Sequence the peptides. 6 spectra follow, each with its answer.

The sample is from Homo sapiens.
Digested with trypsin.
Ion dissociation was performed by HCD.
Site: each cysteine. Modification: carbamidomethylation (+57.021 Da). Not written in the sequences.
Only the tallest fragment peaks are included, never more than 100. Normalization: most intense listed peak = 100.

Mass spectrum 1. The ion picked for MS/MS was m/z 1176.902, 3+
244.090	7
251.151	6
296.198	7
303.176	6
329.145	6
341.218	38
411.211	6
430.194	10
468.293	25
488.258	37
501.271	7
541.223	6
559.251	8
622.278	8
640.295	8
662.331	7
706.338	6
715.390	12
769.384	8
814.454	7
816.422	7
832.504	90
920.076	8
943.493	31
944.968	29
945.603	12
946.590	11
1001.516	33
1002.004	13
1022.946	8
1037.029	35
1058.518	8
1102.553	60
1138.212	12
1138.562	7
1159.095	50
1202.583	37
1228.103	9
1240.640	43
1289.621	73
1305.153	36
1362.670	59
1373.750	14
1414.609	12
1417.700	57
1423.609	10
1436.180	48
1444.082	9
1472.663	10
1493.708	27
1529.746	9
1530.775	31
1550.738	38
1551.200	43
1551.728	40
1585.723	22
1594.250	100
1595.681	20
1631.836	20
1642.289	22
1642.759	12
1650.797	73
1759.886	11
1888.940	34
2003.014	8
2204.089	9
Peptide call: VQLSNDFDEYIMAIEQTIKSGSDEVQVGQQR with an M+1 precursor - 90%
Fragment annotation:
303.176 y2
488.258 y4
715.390 y6
814.454 y7
943.493 y8
1058.518 y9
1202.583 y11
1289.621 y12
1417.700 y13
1530.775 y14
1631.836 y15
816.422 y15(2+)
1759.886 y16
1888.940 y17
944.968 y17(2+)
1001.516 y18(2+)
1037.029 y19(2+)
2204.089 y20
1102.553 y20(2+)
1159.095 y21(2+)
1240.640 y22(2+)
1305.153 y23(2+)
1362.670 y24(2+)
1436.180 y25(2+)
1493.708 y26(2+)
1550.738 y27(2+)
1594.250 y28(2+)
1650.797 y29(2+)
341.218 b3
1585.723 y28-NH3(2+)
1642.289 y29-NH3(2+)
640.295 b6-NH3
430.194 int LSND

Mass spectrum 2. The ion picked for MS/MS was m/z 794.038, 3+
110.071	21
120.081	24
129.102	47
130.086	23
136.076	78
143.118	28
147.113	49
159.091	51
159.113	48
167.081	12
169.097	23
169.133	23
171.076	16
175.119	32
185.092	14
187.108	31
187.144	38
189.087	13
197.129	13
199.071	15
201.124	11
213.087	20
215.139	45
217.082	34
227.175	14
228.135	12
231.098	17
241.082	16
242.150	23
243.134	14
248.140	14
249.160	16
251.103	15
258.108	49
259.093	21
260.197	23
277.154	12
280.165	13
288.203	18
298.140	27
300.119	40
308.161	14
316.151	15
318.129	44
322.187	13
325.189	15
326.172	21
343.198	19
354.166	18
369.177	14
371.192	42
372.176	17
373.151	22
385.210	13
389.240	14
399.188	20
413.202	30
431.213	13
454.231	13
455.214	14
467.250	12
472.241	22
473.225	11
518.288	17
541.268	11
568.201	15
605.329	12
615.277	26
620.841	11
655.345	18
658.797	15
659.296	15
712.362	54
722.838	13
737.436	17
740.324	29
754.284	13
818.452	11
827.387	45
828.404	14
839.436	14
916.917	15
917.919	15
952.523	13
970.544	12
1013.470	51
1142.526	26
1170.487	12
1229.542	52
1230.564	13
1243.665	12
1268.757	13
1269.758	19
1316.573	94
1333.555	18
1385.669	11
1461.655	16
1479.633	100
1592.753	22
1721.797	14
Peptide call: VSETLQEIYSSEWDGHEELK with an M+1 precursor - 90%
Fragment annotation:
147.113 y1
260.197 y2
389.240 y3
518.288 y4
655.345 y5
712.362 y6
827.387 y7
1013.470 y8
1142.526 y9
1229.542 y10
615.277 y10(2+)
1316.573 y11
658.797 y11(2+)
1479.633 y12
740.324 y12(2+)
187.108 b2
316.151 b3
129.102 y1-H2O
130.086 y1-NH3
916.917 y15-NH3(2+)
169.097 b2-H2O
298.140 b3-H2O
399.188 b4-H2O
159.113 a2
187.144 int TL-CO
189.087 int SE-CO
197.129 int TL-H2O
199.071 int SE-H2O
213.087 int ET-H2O
215.139 int TL
217.082 int SE
231.098 int ET
241.082 int EE-H2O
242.150 int LQ
243.134 int EI
249.160 int IY-CO
251.103 int YS
258.108 int QE
259.093 int EE
277.154 int IY
300.119 int SET-H2O
318.129 int SET
325.189 int TLQ-H2O
343.198 int TLQ
354.166 int EEL-H2O
371.192 int LQE
372.176 int EEL
431.213 int SETL
472.241 int ETLQ
110.071 H immonium
136.076 Y immonium
159.091 W immonium
659.296 y11(2+) M+1

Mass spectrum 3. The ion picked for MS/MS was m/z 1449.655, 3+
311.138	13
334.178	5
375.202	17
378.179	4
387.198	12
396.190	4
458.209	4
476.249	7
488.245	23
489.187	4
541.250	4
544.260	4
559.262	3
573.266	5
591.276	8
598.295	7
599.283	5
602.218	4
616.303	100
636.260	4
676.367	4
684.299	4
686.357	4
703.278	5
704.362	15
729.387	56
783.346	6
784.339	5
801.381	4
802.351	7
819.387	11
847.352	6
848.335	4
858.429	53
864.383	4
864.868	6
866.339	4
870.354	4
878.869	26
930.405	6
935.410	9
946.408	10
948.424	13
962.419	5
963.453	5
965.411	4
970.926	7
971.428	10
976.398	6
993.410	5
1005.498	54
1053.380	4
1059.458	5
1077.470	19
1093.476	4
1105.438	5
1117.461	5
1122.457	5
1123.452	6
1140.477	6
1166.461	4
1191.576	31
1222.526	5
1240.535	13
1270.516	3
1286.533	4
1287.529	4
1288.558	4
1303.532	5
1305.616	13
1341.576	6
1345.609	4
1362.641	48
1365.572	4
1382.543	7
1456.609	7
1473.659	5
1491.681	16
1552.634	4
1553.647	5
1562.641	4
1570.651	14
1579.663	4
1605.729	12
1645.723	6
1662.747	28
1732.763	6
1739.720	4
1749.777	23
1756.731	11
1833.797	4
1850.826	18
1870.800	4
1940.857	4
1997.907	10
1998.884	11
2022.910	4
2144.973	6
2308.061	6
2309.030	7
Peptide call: FQVTDLDEEYTDNWLAVYFFTSGNEGNWFEIQTDPR - 99%
Fragment annotation:
387.198 y3
488.245 y4
616.303 y5
729.387 y6
858.429 y7
1005.498 y8
1191.576 y9
1305.616 y10
1362.641 y11
1491.681 y12
1605.729 y13
1662.747 y14
1749.777 y15
1850.826 y16
1997.907 y17
2144.973 y18
375.202 b3
476.249 b4
591.276 b5
704.362 b6
819.387 b7
948.424 b8
1077.470 b9
1240.535 b10
1341.576 b11
1456.609 b12
1570.651 b13
1756.731 b14
1940.857 b16
598.295 y5-H2O
599.283 y5-NH3
1345.609 y11-NH3
1645.723 y14-NH3
1732.763 y15-NH3
1833.797 y16-NH3
573.266 b5-H2O
801.381 b7-H2O
1059.458 b9-H2O
1222.526 b10-H2O
1552.634 b13-H2O
2022.910 b17-NH3
676.367 a6
311.138 int YF
378.179 int FFT-H2O
396.190 int FFT
458.209 int YFF
1553.647 b13-H2O M+1

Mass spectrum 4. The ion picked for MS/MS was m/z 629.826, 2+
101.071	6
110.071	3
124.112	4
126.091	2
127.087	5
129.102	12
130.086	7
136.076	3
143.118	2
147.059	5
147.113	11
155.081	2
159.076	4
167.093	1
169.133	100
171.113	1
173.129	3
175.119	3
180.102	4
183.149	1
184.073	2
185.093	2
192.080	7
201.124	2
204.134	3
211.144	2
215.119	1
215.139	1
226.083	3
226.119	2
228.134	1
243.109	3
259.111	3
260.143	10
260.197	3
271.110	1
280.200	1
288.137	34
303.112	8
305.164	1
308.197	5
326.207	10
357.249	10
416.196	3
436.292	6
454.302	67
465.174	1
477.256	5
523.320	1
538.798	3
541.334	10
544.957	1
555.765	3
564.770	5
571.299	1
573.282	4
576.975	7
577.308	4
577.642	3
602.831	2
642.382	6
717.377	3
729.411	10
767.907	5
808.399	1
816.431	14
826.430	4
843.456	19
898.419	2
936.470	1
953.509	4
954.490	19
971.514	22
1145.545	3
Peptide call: [Carbamyl]-LMQNSTSPPLK - 99%
Fragment annotation:
147.113 y1
260.197 y2
357.249 y3
454.302 y4
541.334 y5
642.382 y6
729.411 y7
843.456 y8
971.514 y9
288.137 b2
416.196 b3
130.086 y1-NH3
436.292 y4-H2O
523.320 y5-H2O
826.430 y8-NH3
953.509 y9-H2O
954.490 y9-NH3
477.256 y9-H2O(2+)
129.102 a1
260.143 a2
183.149 int PL-CO
185.093 int SP
211.144 int PL
243.109 int QN
308.197 int PPL
101.071 Q immonium

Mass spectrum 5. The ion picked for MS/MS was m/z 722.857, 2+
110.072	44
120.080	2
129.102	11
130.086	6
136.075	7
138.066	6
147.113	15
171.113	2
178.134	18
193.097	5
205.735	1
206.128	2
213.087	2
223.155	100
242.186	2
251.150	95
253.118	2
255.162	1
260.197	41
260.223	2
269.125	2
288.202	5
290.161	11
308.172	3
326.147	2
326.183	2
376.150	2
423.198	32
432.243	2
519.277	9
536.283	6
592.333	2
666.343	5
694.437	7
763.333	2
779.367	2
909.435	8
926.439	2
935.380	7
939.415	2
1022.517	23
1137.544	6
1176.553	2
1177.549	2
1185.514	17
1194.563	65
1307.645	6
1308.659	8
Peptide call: HIGN[Deamidated]LNEFSGDLK - 99%
Fragment annotation:
147.113 y1
260.197 y2
432.243 y4
519.277 y5
666.343 y6
909.435 y8
1022.517 y9
1137.544 y10
1194.563 y11
1307.645 y12
251.150 b2
308.172 b3
423.198 b4
536.283 b5
779.367 b7
926.439 b8
1185.514 b11
129.102 y1-H2O
130.086 y1-NH3
242.186 y2-H2O
1176.553 y11-H2O
290.161 b3-H2O
223.155 a2
171.113 int IG
110.072 H immonium
120.080 F immonium
1177.549 y11-H2O M+1
1308.659 y12 M+1

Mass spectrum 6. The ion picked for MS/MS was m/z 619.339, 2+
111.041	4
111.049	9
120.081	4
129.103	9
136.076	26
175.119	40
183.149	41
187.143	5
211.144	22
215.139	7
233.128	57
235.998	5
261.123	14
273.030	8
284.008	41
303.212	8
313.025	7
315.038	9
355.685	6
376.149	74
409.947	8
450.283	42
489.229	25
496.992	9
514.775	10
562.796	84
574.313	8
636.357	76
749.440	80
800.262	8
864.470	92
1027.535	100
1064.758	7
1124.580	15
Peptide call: LPYDLWFKR - 99%
Fragment annotation:
175.119 y1
303.212 y2
450.283 y3
636.357 y4
749.440 y5
864.470 y6
1027.535 y7
1124.580 y8
562.796 y8(2+)
211.144 b2
489.229 b4
183.149 a2
233.128 int PY-CO
261.123 int PY
376.149 int PYD
120.081 F immonium
136.076 Y immonium